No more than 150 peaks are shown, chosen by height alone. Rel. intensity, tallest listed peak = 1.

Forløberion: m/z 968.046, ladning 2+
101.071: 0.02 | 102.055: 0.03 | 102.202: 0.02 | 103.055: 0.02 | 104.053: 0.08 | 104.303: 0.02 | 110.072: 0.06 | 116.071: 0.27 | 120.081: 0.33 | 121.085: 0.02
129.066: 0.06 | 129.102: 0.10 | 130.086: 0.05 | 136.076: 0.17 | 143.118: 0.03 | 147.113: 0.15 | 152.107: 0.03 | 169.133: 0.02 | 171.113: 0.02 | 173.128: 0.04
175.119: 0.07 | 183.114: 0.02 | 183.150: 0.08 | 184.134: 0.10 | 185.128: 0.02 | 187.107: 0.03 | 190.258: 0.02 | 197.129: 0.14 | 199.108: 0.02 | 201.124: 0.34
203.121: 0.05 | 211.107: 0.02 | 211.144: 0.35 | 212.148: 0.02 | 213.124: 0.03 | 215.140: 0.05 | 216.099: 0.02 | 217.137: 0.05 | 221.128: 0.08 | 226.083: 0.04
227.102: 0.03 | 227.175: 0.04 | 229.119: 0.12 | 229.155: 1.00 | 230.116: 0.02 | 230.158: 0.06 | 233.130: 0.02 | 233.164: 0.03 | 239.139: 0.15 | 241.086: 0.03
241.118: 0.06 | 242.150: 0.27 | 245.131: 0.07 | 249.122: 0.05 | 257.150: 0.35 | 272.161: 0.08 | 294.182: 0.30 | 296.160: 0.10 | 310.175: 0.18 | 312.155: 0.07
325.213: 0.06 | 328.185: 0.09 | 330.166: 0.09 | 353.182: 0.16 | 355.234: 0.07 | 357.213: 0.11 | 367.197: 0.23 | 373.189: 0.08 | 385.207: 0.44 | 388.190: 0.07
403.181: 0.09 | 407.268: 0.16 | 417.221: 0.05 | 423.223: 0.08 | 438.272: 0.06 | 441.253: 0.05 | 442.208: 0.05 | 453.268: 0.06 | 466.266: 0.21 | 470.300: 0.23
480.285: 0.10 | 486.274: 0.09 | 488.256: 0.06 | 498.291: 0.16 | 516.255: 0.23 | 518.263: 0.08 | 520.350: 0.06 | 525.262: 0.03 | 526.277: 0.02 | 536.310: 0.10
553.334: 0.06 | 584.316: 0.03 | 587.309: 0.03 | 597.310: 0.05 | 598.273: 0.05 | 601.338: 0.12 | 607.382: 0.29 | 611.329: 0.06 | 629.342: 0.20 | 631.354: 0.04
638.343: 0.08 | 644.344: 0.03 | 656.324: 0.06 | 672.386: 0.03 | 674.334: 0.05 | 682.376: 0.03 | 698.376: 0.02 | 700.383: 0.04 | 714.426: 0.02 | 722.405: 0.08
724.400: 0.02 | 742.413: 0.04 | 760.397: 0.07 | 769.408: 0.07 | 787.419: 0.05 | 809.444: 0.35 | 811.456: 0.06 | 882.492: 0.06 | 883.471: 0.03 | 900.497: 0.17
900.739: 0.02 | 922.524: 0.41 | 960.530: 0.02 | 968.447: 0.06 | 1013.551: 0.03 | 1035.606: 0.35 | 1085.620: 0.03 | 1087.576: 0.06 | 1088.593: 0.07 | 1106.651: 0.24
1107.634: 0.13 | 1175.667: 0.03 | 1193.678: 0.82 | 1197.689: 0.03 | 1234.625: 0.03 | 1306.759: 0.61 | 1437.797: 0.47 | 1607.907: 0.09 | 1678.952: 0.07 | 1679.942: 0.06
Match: E(me)IAGLMLSAIISDSLLFK [highly likely]
Formula: C89H151N19O26S; Share of listed intensity explained: 68%; Backbone bonds with an ion: 16 of 17; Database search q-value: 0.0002; Residues the ladder does not order: E1-I2
Assignments:
101.071: internal AG-CO
104.053: immonium M
116.071: a1
120.081: immonium F
121.085: immonium F 13C
129.066: internal AG
129.102: y1-H2O
130.086: y1-NH3
143.118: internal GL-CO
147.113: y1
171.113: internal GL
173.128: internal LS-CO
183.114: internal LS-H2O
185.128: internal IA
201.124: internal LS
217.137: internal LM-CO
227.175: internal II
229.155: a2
230.158: a2 13C
239.139: b2-H2O
242.150: internal IAG
245.131: internal LM
257.150: b2
272.161: internal LSA
294.182: y2
310.175: b3-H2O
328.185: b3
355.234: internal IAGL
357.213: a4
367.197: b4-H2O
373.189: internal AGLM
385.207: b4
403.181: internal ISDS
407.268: y3
470.300: a5
480.285: b5-H2O
498.291: b5
520.350: y4
601.338: a6
607.382: y5
611.329: b6-H2O
629.342: b6
714.426: a7
722.405: y6
724.400: b7-H2O
742.413: b7
809.444: y7
882.492: b9-H2O
900.497: b9
922.524: y8
1013.551: b10
1035.606: y9
1106.651: y10
1175.667: y11-H2O
1193.678: y11
1306.759: y12
1437.797: y13
1607.907: y15
1678.952: y16
1679.942: y16 13C

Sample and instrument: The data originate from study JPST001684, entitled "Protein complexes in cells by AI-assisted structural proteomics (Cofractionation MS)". Taxon: Bacillus subtilis subsp. subtilis str. 168. Recorded for this sample: strain: 168. Digestion protease: trypsin. Which instrument? Q Exactive.